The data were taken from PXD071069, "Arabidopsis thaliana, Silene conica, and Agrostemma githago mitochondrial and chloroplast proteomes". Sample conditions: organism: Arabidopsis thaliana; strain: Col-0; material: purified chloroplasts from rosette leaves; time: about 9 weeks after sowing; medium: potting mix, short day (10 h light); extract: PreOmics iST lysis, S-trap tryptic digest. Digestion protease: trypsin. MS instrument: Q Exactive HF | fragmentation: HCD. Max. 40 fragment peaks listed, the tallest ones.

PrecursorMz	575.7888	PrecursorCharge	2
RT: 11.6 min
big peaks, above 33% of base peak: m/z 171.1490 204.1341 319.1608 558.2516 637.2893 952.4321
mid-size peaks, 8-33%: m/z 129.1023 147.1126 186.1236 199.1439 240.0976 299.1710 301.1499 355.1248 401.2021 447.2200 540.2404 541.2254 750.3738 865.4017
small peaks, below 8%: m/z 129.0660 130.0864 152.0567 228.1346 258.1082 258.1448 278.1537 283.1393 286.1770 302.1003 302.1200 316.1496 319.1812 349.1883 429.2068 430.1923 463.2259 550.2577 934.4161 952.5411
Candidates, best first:
1) VVSDISSNSSR | very high, 99%
Modified residues: none; Elemental formula: C45H79N15O20; Precursor mass error: +0.4 ppm; Intensity explained: 38%; Backbone bonds with an ion: 6 of 10; Order taken from the database: N8-R11
Labelled peaks: 463.2259 y4, 550.2577 y5, 637.2893 y6, 750.3738 y7, 865.4017 y8, 952.4321 y9, 199.1439 b2, 286.1770 b3, 401.2021 b4, 934.4161 y9-H2O, 171.1490 a2, 316.1496 internal-SDI